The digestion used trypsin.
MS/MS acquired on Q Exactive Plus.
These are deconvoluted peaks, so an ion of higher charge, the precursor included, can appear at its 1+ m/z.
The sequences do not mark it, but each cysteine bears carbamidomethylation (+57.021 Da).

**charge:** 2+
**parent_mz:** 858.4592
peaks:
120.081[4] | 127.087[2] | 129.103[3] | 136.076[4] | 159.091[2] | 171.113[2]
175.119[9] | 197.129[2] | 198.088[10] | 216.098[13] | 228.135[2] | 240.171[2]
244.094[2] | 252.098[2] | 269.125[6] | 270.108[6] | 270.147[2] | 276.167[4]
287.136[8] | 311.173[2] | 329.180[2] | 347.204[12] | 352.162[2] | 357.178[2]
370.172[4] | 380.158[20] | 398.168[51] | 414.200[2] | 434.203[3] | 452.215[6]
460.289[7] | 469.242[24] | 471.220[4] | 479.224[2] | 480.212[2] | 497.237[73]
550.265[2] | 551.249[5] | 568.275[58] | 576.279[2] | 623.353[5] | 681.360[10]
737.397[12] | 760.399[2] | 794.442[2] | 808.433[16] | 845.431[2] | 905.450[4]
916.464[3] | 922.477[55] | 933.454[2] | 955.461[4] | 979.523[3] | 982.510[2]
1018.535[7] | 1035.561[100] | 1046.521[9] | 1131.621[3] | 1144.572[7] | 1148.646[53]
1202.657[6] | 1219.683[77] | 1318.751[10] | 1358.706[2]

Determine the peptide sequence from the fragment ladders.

Precursor: m/z 858.4592; charge: 2+; neutral mass: 1714.904 Da.

Starting from water plus a proton (19.018), the y series reads from the C-terminus:
y1 175.119: +156.101 = R
y2 276.167: +101.048 = T
y3 347.204: +71.037 = A
y4 460.289: +113.085 = L/I
y5 623.353: +163.064 = Y
y6 737.397: +114.044 = N
y7 808.433: +71.036 = A
y8 922.477: +114.044 = N
y9 1035.561: +113.084 = L/I
y10 1148.646: +113.085 = L/I
y11 1219.683: +71.037 = A
y12 1318.751: +99.068 = V
Taking the last y ion from MH+ leaves 397.16 = unidentified residues

From a start of one proton (1.007), the b ions read from the N-terminal end:
b(n) 270.108: +269.101 = unidentified residues
b(n) 398.168: +128.060 = Q
b(n) 497.237: +99.069 = V
b(n) 568.275: +71.038 = A
b(n) 681.360: +113.085 = L/I
b(n) 794.442: +113.082 = L/I
b(n) 979.523: +185.081 = possibly A + N, or G + Q (order not shown)

Together the steps give <269.101>QVALLNANYLATR, with each open stretch written as its mass. Any L could be I.

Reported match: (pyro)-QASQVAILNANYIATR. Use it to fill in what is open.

The gap of 269.101 is (pyro)-QAS, calculated 269.101.
Total: 1714.900 Da calculated, 1714.904 Da from the precursor.

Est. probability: 0.99
Fragment annotation:
136.076 → Y immonium
171.113 → int VA
175.119 → y1
198.088 → int SQ-H2O
216.098 → int SQ
228.135 → int QV
252.098 → b3-H2O
269.125 → int ASQ-H2O
270.108 → b3
276.167 → y2
287.136 → int ASQ
347.204 → y3
370.172 → a4
380.158 → b4-H2O
398.168 → b4
460.289 → y4
469.242 → a5
479.224 → b5-H2O
480.212 → b5-NH3
497.237 → b5
550.265 → b6-H2O
551.249 → b6-NH3
568.275 → b6
623.353 → y5
681.360 → b7
737.397 → y6
794.442 → b8
808.433 → y7
905.450 → y8-NH3
922.477 → y8
979.523 → b10
1018.535 → y9-NH3
1035.561 → y9
1131.621 → y10-NH3
1148.646 → y10
1202.657 → y11-NH3
1219.683 → y11
1318.751 → y12